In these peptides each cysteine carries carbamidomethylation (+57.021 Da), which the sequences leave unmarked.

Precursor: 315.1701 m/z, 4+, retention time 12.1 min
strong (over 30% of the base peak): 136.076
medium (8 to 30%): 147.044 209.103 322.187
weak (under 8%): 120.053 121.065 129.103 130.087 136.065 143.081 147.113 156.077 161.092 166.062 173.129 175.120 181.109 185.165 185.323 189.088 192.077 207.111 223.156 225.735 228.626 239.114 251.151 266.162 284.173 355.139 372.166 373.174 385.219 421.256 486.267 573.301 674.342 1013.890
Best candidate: YAHIVTSTTHK
Confidence: very strong
Modified residues: none | Mass error: -0.0 ppm | Share of listed intensity explained: 81% | Bond coverage: 7 of 10 | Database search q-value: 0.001 | Observed mass: 1256.651 Da | Order not shown by the fragments: Y1-H3, I4-V5
Explained peaks: y1-H2O = 129.103; y1-NH3 = 130.087; imm(Y) = 136.076; y1 = 147.113; internal-TS-CO = 161.092; internal-AH-CO = 181.109; internal-TS = 189.088; a2 = 207.111; internal-AH = 209.103; internal-HI-CO = 223.156; internal-TH = 239.114; internal-HI = 251.151; y2-H2O = 266.162; y2 = 284.173; internal-AHI = 322.187; b3 = 372.166; y3 = 385.219; internal-AHIV = 421.256; y4 = 486.267; y5 = 573.301; y6 = 674.342

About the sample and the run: Protein cleavage by trypsin. The spectra come from Q Exactive HF, and fragmentation was by HCD.